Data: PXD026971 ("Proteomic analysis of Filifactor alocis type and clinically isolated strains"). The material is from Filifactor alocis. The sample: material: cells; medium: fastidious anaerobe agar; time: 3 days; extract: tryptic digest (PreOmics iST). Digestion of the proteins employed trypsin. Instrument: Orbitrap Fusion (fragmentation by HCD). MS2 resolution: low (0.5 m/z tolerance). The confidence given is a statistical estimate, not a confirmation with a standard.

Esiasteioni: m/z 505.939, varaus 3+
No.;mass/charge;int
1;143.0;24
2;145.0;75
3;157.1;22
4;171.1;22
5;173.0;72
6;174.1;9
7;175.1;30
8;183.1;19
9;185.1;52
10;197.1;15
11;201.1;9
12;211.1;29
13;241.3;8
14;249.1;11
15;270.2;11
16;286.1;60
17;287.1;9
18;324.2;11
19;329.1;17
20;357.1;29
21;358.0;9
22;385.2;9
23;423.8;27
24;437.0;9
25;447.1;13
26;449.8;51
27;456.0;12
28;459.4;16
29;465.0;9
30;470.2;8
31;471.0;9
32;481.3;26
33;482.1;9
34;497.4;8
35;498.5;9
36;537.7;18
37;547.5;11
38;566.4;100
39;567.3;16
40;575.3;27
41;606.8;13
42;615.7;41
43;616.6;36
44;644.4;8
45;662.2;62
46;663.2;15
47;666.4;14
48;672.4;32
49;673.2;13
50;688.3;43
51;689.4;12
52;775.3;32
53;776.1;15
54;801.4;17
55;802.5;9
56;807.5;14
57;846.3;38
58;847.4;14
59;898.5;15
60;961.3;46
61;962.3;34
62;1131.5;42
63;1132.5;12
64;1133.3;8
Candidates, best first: {"TALVGLDAIDEKDR": "99%"}
Mods: none
Chemical formula: C64H110N18O24
Calculated monoisotopic mass: 1514.7940 Da
Bonds covered: 9 of 13
From protein: Amidinotransferase family protein (HMPREF0389_00349, D6GRZ3)
Residues: 204-217
Neutral mass: 1514.795 Da
Residues whose order the peaks leave open: T1-A2, D10-D13
Fragment ions: {"145.0": "a2", "173.0": "b2", "175.1": "y1", "286.1": "b3", "385.2": "b4", "423.8": "y7++", "481.3": "y8++", "537.7": "y9++", "566.4": "y10++", "615.7": "y11++", "662.2": "y5", "663.2": "y5 isotope", "672.4": "y12++", "775.3": "y6", "776.1": "y6 isotope", "846.3": "y7", "847.4": "y7 isotope", "961.3": "y8", "962.3": "y8 isotope", "1131.5": "y10", "1132.5": "y10 isotope"}